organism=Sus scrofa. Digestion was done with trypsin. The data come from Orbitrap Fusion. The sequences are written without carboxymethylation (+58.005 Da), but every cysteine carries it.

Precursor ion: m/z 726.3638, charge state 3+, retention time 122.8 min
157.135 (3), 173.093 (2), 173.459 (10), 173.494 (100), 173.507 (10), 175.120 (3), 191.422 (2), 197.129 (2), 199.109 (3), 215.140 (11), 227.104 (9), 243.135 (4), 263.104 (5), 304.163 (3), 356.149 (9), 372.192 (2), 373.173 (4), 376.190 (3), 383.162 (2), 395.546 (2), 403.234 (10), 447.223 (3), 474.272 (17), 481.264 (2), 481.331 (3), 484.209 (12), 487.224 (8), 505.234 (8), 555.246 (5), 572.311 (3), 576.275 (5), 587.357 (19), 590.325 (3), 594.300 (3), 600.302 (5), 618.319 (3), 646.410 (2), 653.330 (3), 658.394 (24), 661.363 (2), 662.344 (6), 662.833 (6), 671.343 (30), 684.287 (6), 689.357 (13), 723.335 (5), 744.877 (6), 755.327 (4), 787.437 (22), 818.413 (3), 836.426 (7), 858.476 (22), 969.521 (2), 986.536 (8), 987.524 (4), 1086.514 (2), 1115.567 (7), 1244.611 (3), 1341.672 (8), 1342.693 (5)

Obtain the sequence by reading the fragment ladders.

The uncharged mass of the precursor at m/z 726.3638 (3+) is 2176.070 Da.

y series, C-terminal residue first, counted from water plus a proton (19.018):
y1 175.120: +156.102 = R
y2 304.163: +129.043 = E
y3 403.234: +99.071 = V
y4 474.272: +71.038 = A
y5 587.357: +113.085 = L/I
y6 658.394: +71.037 = A
y7 787.437: +129.043 = E
y8 858.476: +71.039 = A
y9 986.536: +128.060 = Q
y11 1244.611: +258.075 = a gap that fits C(+58.01) + P, or E + E (order open)
y12 1341.672: +97.061 = P
From the final y ion to the whole peptide (MH+): 835.40 = an open gap

b series, N-terminal residue first, counted from a proton (1.007):
b2 243.135: +242.128 = a gap that fits E + L/I, or K + N (order open)
b4 505.234: +262.099 = a gap that fits D + F, or M + M (order open)
b5 618.319: +113.085 = L/I
b6 689.357: +71.038 = A
b7 836.426: +147.069 = F

What the steps support is <242.128><262.099>LAFP<258.075>QAEALAVER; they leave the rest open. Mass does not tell L from I, so L stands for either.

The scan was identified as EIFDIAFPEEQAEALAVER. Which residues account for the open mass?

EI weighs 242.127, for the gap of 242.128.
FD weighs 262.095, for the gap of 262.099.
EE weighs 258.085, for the gap of 258.075.
Total: 2176.069 Da calculated, 2176.070 Da from the precursor.

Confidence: 99%
Assigned peaks: [(671.343, "y12²⁺"), (658.394, "y6"), (858.476, "y8"), (787.437, "y7"), (587.357, "y5"), (474.272, "y4"), (689.357, "b6"), (484.209, "PEEQ internal"), (215.140, "a2"), (403.234, "y3"), (227.104, "PE internal"), (356.149, "PEE internal"), (505.234, "b4"), (1341.672, "y12"), (986.536, "y9"), (487.224, "b4-H2O"), (836.426, "b7"), (744.877, "y13²⁺"), (684.287, "PEEQAE internal"), (662.833, "y12-NH3²⁺"), (600.302, "b5-H2O"), (263.104, "FD internal"), (555.246, "PEEQA internal"), (243.135, "b2"), (590.325, "a5"), (175.120, "y1"), (1244.611, "y11"), (304.163, "y2"), (376.190, "IFD internal"), (199.109, "PE-CO internal"), (818.413, "b7-H2O"), (618.319, "b5"), (661.363, "a6"), (372.192, "b3-H2O")]